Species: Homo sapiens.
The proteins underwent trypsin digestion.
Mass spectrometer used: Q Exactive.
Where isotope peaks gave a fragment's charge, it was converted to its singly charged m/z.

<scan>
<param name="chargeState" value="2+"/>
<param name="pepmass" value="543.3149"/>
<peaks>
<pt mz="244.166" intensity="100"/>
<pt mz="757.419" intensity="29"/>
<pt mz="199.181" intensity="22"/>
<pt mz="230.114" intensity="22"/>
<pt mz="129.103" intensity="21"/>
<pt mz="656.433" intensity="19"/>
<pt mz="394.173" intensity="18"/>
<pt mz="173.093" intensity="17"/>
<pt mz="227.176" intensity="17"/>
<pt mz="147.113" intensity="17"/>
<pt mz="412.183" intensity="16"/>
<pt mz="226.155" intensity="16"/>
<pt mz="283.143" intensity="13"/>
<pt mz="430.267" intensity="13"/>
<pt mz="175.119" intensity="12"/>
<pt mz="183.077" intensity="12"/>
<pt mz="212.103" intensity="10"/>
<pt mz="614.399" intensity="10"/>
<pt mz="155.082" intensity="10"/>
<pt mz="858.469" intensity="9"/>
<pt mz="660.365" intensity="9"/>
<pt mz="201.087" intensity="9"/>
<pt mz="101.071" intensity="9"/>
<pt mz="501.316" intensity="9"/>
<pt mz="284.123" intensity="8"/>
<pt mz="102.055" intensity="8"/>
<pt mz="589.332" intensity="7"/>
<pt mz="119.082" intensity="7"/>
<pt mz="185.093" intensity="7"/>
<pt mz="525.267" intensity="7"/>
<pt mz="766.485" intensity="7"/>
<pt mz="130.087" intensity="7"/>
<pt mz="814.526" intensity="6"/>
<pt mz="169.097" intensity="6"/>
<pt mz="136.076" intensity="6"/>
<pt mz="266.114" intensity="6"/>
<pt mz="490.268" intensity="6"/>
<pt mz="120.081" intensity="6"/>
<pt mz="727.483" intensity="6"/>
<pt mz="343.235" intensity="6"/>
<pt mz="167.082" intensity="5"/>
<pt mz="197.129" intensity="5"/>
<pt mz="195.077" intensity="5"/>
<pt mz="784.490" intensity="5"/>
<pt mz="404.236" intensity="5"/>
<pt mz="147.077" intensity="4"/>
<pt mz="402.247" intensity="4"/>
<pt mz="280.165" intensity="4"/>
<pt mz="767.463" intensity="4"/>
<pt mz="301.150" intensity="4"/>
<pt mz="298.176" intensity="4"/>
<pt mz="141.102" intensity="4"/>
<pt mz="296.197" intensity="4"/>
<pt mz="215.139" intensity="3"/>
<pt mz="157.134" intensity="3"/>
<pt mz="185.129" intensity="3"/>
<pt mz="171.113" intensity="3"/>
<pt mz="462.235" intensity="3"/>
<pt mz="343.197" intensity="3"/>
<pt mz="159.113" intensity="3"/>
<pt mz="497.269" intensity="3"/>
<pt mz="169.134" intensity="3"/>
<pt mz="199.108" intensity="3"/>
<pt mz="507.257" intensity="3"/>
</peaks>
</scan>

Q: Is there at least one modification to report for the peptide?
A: No modifications to list.

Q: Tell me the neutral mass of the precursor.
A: Result 1084.615 Da; calc: (m/z − 1.00728) × 2.

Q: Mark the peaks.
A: 101.07 immonium Q, 102.06 a1, 129.10 y1-H2O, 130.09 y1-NH3, 147.11 y1, 169.13 int(VP-CO), 173.09 a2, 183.08 b2-H2O, 197.13 int(VP), 199.18 int(IL-CO), 201.09 b2, 212.10 int(TQ-H2O), 226.16 y2-H2O, 227.18 int(IL), 230.11 int(TQ), 244.17 y2, 284.12 b3-H2O, 301.15 int(ATQ), 343.20 int(TQI), 343.24 y3, 412.18 b4-H2O, 430.27 y4, 525.27 b5-H2O, 656.43 y6, 766.49 y7-H2O, 767.46 y7-NH3, 784.49 y7

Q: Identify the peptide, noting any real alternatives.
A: {"EATQILSVPK": "high"}

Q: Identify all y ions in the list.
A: y1, y2, y3, y4, y6 and y7.

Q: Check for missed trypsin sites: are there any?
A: There are none.

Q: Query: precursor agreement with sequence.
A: Error in ppm: +2.2 (calculated m/z 543.3137).